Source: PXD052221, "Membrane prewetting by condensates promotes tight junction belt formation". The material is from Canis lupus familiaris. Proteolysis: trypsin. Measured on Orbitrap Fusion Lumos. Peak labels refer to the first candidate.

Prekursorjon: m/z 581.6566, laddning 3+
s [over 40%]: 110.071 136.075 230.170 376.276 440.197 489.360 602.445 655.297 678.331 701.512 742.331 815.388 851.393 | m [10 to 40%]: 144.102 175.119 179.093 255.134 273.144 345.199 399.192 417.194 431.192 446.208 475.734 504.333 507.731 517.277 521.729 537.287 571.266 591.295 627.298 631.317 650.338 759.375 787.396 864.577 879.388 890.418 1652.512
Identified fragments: [(110.071, "imm. H"), (136.075, "imm. Y"), (230.170, "cleaved tag"), (345.199, "b1+"), (376.276, "y1+"), (431.192, "b5-H2O++"), (440.197, "b5++"), (489.360, "y2+"), (521.729, "b6++"), (571.266, "b7++"), (591.295, "b3-CH4SO+"), (602.445, "y3+"), (627.298, "a3+"), (655.297, "b3+"), (678.331, "b4-CH4SO+"), (701.512, "y4+"), (742.331, "b4+"), (815.388, "b5-CH4SO+"), (851.393, "a5+"), (864.577, "y5+"), (879.388, "b5+")]
Ranked matches:
1) (tmt)-DM(ox)YSHYVLLK(tmt)	0.99
Modifications: a TMT 6/10/11-plex tag on the N-terminus, oxidation on M2 and a TMT 6/10/11-plex tag on K10
Monoisotopic mass: 1741.9479 Da
Precursor error: +0.1 ppm
Share of listed intensity explained: 75%
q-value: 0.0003
Source protein: MID1 interacting protein 1 (MID1IP1, A0A8C0N439)